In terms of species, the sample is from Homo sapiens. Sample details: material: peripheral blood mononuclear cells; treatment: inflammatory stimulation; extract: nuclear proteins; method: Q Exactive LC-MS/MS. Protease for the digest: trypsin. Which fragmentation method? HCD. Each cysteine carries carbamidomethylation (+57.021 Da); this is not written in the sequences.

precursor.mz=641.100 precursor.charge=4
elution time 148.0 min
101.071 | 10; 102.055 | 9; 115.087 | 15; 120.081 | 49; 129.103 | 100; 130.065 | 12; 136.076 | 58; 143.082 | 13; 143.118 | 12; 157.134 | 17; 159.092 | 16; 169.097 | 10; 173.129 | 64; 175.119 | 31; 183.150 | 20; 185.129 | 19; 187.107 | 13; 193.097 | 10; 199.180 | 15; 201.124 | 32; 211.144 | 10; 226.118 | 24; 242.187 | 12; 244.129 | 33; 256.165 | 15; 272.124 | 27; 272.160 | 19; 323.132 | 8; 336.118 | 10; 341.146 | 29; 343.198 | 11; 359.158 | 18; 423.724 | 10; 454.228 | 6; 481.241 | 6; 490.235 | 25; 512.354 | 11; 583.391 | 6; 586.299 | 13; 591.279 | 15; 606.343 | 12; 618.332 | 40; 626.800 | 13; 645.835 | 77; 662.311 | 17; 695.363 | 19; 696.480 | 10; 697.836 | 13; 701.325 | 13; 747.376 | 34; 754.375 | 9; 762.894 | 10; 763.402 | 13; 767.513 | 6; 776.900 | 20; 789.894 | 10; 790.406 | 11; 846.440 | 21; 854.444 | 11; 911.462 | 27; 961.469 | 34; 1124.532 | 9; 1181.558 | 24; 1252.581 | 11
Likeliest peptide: N[Deamidated]GLSLAALKKALAAGGYDVEKNNSR
Reliability: 50%
Next best: NGLSLAALKKALAAGGYDVEKNNSR isolated at M+1 (40%)
Either deamidation, or the instrument picked a heavier isotope.
Peaks accounted for (first sequence):
immonium E: 102.055
immonium Y: 136.076
y1: 175.119
LAA internal: 256.165
SLA internal: 272.160
GYD internal: 336.118
SLAA internal: 343.198
y7++: 423.724
y8++: 481.241
y4: 490.235
y10++: 591.279
y5: 618.332
y6: 747.376
y7: 846.440
y8: 961.469
y9: 1124.532
y10: 1181.558